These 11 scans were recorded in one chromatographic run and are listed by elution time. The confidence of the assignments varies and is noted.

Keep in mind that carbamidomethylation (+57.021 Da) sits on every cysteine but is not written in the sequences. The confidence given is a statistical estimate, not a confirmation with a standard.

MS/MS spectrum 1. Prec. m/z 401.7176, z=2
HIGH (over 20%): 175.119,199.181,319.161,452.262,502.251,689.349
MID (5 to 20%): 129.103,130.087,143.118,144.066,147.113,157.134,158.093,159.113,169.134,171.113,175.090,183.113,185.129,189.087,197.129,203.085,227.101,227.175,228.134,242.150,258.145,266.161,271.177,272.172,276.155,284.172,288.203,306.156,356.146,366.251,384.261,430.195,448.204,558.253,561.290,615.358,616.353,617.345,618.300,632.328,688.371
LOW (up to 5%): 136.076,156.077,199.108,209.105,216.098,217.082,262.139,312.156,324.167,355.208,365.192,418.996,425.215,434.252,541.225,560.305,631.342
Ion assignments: y1 (147.11); y2 (262.14); y3 (319.16); y4 (448.20); y5 (561.29); y6 (632.33); y7 (689.35); b2 (171.11); b3 (242.15); y1-H2O (129.10); y1-NH3 (130.09); y4-H2O (430.20); a2 (143.12)
Best match: LGALQ[+0.9840]GDK
Certainty: secure
Matched intensity: 27%; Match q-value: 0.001; From protein: Corrinoid/iron-sulfur protein small subunit (acsD, Q07341); Position in protein: 236-243

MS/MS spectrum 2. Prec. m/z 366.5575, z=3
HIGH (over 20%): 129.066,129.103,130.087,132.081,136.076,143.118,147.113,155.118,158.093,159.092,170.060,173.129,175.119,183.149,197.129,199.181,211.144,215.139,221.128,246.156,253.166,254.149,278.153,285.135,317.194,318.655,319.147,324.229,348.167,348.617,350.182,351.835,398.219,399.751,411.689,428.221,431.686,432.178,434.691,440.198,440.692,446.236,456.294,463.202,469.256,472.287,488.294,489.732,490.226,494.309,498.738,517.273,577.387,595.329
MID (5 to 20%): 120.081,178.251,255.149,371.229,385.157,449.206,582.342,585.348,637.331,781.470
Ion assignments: y1 (147.11); y2 (278.15); y4 (488.29); y5 (585.35); y6++ (371.23); y1-H2O (129.10); y1-NH3 (130.09); b4-H2O (494.31); a2 (215.14)
Best match: EILRPPLMK via the M+1 peak
Certainty: probable
Next best: WLGIRPTVR - outside chance
More than one sequence is compatible with the scan.
Matched intensity: 12%; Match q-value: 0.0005

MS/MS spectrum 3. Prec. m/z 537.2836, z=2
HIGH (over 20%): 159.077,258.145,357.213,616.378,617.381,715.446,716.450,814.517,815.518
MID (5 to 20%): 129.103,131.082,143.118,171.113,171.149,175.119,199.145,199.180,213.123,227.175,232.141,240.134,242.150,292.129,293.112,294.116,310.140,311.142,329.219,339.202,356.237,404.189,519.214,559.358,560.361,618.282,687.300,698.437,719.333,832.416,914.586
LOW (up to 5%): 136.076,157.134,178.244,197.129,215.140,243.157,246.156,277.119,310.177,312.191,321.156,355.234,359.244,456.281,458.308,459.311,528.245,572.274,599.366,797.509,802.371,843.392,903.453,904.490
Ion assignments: y1 (175.12); y2 (232.14); y4 (404.19); y5 (519.21); y6 (618.28); y7 (719.33); y8 (832.42); y9 (903.45); b2 (171.11); b3 (242.15); b4 (355.23); b5 (456.28); a2 (143.12)
Best match: GLALTVDGN[+0.9840]GR
Certainty: probable
Matched intensity: 11%; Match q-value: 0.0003

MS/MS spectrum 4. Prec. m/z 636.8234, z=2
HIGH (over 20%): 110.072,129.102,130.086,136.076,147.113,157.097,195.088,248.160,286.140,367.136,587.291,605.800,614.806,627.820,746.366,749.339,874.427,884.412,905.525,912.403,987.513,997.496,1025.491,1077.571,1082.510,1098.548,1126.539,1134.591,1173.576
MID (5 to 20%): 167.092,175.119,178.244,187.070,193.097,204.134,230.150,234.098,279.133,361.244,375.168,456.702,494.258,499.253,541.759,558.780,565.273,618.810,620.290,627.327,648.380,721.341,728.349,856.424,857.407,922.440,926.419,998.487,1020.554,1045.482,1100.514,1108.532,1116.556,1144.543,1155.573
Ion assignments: y1 (147.11); y2 (248.16); y3 (361.24); y6 (746.37); y7 (874.43); y8 (987.51); y8++ (494.26); y9 (1116.56); y9++ (558.78); y10 (1173.58); y10++ (587.29); b2 (157.10); b3 (286.14); b7 (749.34); b8 (912.40); b9 (1025.49); b10 (1126.54); y1-NH3 (130.09); y2-H2O (230.15); y7-H2O (856.42); y7-NH3 (857.41); y9-H2O (1098.55); y10-H2O (1155.57); b10-H2O (1108.53); a2 (129.10); a8 (884.41); a9 (997.50); precursor-H2O++ (627.82); int. GE (187.07); imm(Y) (136.08)
Best match: VGELQAEYLTK + a sodium ion in place of a proton (+21.982 Da) (site open)
Certainty: probable
From protein: D-xylose-binding periplasmic protein (Moth_2022, Q2RGX1); Position in protein: 155-165

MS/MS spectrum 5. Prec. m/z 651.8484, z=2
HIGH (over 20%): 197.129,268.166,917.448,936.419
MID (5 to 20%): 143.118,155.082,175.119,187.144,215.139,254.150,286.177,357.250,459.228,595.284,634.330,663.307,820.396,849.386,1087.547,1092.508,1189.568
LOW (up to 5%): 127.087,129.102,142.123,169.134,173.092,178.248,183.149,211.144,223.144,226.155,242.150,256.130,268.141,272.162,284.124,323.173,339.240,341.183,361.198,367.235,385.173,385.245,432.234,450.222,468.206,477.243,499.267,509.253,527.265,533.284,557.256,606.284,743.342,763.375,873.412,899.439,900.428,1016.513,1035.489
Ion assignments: y1 (175.12); y2 (361.20); y3 (432.23); y4 (533.28); y5 (634.33); y6 (763.38); y7 (820.40); y8 (917.45); y8++ (459.23); y9 (1016.51); y10 (1087.55); b2 (215.14); b3 (286.18); b4 (385.25); y8-H2O (899.44); y8-NH3 (900.43); y8-H2O++ (450.22); b2-H2O (197.13); b3-H2O (268.17); b4-H2O (367.24); a2 (187.14); a4 (357.25); int. PG-CO (127.09); int. PG (155.08); int. TA (173.09); int. VPG (254.15); int. TAV (272.16); int. PGE (284.12); int. PGET (385.17); int. PGETTA (557.26)
Best match: LTAVPGETTAWR via the M+1 peak
Certainty: secure
Matched intensity: 69%; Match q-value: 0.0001

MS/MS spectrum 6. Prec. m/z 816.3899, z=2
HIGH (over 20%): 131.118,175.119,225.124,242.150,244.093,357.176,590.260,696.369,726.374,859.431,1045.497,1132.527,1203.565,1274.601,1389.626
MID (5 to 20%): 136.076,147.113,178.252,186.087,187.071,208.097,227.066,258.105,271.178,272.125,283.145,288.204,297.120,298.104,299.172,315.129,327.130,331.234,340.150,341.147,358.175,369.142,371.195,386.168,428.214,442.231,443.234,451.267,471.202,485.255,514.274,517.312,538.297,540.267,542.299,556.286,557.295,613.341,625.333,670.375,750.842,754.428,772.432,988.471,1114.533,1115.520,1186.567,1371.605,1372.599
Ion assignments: y1 (175.12); y2 (288.20); y3 (451.27); y4 (538.30); y5 (625.33); y6 (696.37); y7 (859.43); y8 (988.47); y9 (1045.50); y10 (1132.53); y11 (1203.57); y12 (1274.60); y13 (1389.63); b2 (242.15); b3 (357.18); b4 (428.21); y2-NH3 (271.18); y13-H2O (1371.61); y13-NH3 (1372.60); y14-NH3++ (750.84); b2-NH3 (225.12); b3-NH3 (340.15); int. DA (187.07); int. QD (244.09); int. QDA (315.13); int. QDAA (386.17); imm(Y) (136.08)
Best match: LQDAASGEYASSYLR via the M+1 peak
Certainty: secure
Matched intensity: 65%; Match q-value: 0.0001

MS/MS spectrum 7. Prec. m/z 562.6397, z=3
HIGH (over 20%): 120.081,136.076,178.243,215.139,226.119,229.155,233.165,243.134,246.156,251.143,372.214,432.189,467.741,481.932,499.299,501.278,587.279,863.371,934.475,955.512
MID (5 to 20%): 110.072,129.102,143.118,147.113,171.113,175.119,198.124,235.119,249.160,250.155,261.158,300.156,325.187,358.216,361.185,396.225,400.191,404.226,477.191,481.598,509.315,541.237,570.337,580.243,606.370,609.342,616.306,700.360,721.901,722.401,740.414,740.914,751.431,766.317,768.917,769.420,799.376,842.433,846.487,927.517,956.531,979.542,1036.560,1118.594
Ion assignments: y1 (175.12); y4 (404.23); y5 (501.28); y5++ (251.14); y6 (616.31); y14++ (740.41); y15++ (768.92); b8 (842.43); b9 (955.51); imm(F) (120.08); y14++ iso1 (740.91); y15++ iso1 (769.42)
Best match: FGPMRPVGLIDPATGR via the M+2 peak
Certainty: secure
Matched intensity: 23%; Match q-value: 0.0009

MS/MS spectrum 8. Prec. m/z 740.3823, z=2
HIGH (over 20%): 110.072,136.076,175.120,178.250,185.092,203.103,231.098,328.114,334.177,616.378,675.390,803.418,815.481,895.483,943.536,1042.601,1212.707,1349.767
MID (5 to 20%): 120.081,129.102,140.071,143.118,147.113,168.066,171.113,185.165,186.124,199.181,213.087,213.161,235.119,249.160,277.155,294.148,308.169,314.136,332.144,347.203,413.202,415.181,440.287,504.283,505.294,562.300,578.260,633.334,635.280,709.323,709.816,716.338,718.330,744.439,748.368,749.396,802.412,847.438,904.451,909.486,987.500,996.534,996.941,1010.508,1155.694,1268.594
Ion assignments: y1 (147.11); y2 (294.15); y4 (504.28); y7 (802.41); b2 (171.11); b3 (334.18); y1-H2O (129.10); y4-CH4SO (440.29); a2 (143.12); imm(Y) (136.08); y7 iso1 (803.42)
Best match: GLYLETPSNPLM[+15.9949]K via the M+1 peak
Certainty: favoured

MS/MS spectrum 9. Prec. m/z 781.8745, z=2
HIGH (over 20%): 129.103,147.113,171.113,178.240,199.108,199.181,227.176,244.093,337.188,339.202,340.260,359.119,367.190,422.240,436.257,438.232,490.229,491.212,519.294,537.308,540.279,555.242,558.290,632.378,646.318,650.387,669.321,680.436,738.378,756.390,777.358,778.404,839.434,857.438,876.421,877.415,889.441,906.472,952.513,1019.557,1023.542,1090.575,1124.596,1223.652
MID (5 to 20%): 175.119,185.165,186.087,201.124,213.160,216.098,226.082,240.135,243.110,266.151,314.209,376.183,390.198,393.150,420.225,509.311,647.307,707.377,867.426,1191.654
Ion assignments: y1 (147.11); y3 (376.18); y4 (490.23); y6 (646.32); y7 (777.36); y8 (876.42); y10 (1090.58); b2 (244.09); b3 (359.12); y1-H2O (129.10); b2-H2O (226.08); b5-H2O (555.24); b6-NH3 (669.32); a2 (216.10)
Best match: NEDITIVMGVNNDK via the M+1 peak
Certainty: probable
Matched intensity: 20%

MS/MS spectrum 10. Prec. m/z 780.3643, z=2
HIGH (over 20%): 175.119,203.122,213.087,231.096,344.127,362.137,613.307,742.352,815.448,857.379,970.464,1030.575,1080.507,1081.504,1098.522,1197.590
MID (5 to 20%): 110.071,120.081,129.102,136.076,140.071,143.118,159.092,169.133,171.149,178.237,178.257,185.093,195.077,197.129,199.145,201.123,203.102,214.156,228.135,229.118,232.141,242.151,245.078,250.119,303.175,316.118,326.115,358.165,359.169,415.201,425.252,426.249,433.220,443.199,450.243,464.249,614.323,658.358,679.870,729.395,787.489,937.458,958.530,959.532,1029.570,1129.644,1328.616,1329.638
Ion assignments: y1 (175.12); y2 (232.14); y3 (303.18); y4 (450.24); y5 (613.31); y6 (742.35); y7 (857.38); y8 (970.46); y9 (1098.52); y10 (1197.59); y11 (1328.62); b2 (231.10); b3 (362.14); y4-NH3 (433.22); y9-H2O (1080.51); y9-NH3 (1081.50); b2-H2O (213.09); b3-H2O (344.13); b4-H2O (443.20); a2 (203.10); int. LD-CO (201.12); int. QL-CO (214.16); int. VQ (228.14); int. LD (229.12); int. QL (242.15); int. DE (245.08); imm(F) (120.08); imm(Y) (136.08)
Best match: ETMVQLDEYFAGR via the M+1 peak
Certainty: secure
Matched intensity: 68%; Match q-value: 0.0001

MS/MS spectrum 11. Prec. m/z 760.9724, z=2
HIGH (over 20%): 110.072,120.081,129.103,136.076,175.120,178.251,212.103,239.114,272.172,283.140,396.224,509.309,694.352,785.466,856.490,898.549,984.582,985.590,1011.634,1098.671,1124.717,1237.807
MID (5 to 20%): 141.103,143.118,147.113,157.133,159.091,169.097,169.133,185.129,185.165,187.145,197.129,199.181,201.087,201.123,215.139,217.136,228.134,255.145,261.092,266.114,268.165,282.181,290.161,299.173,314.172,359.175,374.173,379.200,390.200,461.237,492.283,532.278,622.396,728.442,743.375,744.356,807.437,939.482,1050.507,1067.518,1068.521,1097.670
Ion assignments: y1 (175.12); y6 (728.44); y7 (785.47); y8 (898.55); y9 (1011.63); y10 (1124.72); y11 (1237.81); b2 (212.10); b3 (283.14); b4 (396.22); b5 (509.31); b6 (622.40); b3-NH3 (266.11); b4-NH3 (379.20); b5-NH3 (492.28); a3 (255.15); int. PAI (282.18); int. IGQ (299.17)
Best match: NPAIIIIGQVVNLR via the M+1 peak
Certainty: secure
Matched intensity: 40%; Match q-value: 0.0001

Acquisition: Biological source: Moorella thermoacetica ATCC 39073. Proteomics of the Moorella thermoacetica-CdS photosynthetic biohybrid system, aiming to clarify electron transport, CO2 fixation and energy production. The sample: strain: ATCC 39073. For digestion, trypsin was used. Mass spectrometer: Orbitrap Fusion Lumos. Fragmentation method: HCD.